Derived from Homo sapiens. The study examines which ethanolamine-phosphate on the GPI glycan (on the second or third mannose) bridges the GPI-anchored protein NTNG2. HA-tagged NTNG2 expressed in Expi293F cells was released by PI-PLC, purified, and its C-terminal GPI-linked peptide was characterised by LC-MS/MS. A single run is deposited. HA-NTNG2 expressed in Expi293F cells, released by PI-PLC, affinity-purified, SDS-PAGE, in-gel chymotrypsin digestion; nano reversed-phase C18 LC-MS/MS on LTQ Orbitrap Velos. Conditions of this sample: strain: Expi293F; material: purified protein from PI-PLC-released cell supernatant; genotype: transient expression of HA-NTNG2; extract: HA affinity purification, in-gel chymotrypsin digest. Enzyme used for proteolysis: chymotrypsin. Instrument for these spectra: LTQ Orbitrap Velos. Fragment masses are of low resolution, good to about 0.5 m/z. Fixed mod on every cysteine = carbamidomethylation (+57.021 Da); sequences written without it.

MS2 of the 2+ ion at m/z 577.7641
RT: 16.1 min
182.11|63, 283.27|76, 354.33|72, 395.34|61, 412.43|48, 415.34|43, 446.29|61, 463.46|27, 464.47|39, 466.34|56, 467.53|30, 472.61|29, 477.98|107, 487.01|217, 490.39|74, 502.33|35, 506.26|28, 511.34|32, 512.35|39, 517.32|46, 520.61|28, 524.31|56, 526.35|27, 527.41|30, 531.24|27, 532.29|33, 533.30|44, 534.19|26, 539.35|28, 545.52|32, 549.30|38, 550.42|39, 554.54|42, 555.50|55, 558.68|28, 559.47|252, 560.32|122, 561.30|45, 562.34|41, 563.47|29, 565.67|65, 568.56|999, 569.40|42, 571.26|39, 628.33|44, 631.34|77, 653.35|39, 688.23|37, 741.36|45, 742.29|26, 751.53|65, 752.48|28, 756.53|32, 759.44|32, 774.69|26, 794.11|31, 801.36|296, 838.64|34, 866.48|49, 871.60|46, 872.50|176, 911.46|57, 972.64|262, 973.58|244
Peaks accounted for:
mz,ion
182.11,y1
283.27,y2
354.33,y3
524.31,y5
653.35,y6
911.46,y8
502.33,b4
631.34,b5
801.36,b7
872.50,b8
506.26,y5-18
568.56,parent-18^2
Candidate: DKEEEGLATY (very strong)
PTMs: none
Elemental formula: C49H75N11O21
Precursor mass error: -0.2 ppm
Bond coverage: 6 of 9
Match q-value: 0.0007
Source protein: Netrin-G2 (NTNG2, Q96CW9)
Position in protein: 97-106
Taxon: Homo sapiens